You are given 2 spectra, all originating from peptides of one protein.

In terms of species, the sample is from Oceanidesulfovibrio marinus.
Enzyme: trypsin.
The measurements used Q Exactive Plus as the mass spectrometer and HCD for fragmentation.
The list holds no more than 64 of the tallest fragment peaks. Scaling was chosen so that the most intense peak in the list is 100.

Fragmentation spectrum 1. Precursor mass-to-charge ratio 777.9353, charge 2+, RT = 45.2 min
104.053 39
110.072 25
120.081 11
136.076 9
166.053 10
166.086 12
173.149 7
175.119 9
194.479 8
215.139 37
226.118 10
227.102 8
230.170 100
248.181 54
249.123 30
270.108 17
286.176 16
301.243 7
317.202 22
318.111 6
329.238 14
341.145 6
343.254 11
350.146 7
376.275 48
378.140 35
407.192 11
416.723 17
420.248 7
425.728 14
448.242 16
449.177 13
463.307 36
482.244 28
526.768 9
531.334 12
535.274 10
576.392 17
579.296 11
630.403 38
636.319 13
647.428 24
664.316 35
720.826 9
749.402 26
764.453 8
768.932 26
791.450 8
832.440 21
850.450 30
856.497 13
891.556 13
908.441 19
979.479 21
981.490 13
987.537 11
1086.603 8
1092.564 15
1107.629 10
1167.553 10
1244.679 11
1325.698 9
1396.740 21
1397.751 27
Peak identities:
y_1 +K(tmt) 376.28
y_2 +S 463.31
y_3 +L 576.39
y_4 +A 647.43
y_6 +LM 891.56
y_8 +SE 1107.63
b_1 +(tmt)-S 317.20
b_2 +M 448.24
b_3 +S 535.27
b_4 +E 664.32
b_6 +LM 908.44
b_7 +A 979.48
b_8 +L 1092.56
y_4-NH3 630.40
a_2 420.25
a_4 636.32
precursor-H2O^2+ 768.93
Imm-M 104.05
cleaved tag 230.17
Call: (tmt)-SMSELMALSK(tmt) [99%]

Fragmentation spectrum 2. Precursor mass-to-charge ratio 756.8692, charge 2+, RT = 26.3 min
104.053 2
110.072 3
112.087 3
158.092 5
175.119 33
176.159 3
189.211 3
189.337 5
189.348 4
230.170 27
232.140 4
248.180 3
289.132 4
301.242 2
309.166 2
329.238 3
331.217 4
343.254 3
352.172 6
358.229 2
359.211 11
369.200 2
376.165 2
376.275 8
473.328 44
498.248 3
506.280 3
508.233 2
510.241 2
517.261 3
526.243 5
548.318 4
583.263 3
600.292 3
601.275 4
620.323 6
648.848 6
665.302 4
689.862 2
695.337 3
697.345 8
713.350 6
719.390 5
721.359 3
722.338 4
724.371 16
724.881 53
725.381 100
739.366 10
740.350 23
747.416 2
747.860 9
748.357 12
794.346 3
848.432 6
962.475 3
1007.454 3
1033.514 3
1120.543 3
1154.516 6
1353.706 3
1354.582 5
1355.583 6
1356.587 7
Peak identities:
y_1 +R 175.12
y_6 665.30
y_7 +E 794.35
y_9 +NV 1007.45
y_10 +F 1154.52
b_1 +(tmt)-E 359.21
b_2 +F 506.28
b_3 +N 620.32
b_4 +V 719.39
b_5 +E 848.43
b_6 +N 962.48
b_7 +A 1033.51
b_8 +S 1120.54
y_1-NH3 158.09
y_2-NH3 289.13
y_3-NH3 376.17
a_1 331.22
precursor-H2O^2+ 747.86
precursor-NH3^2+ 748.36
Imm-M 104.05
Imm-R-NH3 112.09
cleaved tag 230.17
Call: (tmt)-EFNVENASSMR [99%]

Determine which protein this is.
Transcription termination factor Rho (rho, A0A6P1ZIF2).

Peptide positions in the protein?
SMSELMALSK (27-36), EFNVENASSMR (37-47).

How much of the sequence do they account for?
They cover 5% of the protein, 21 of its 432 residues.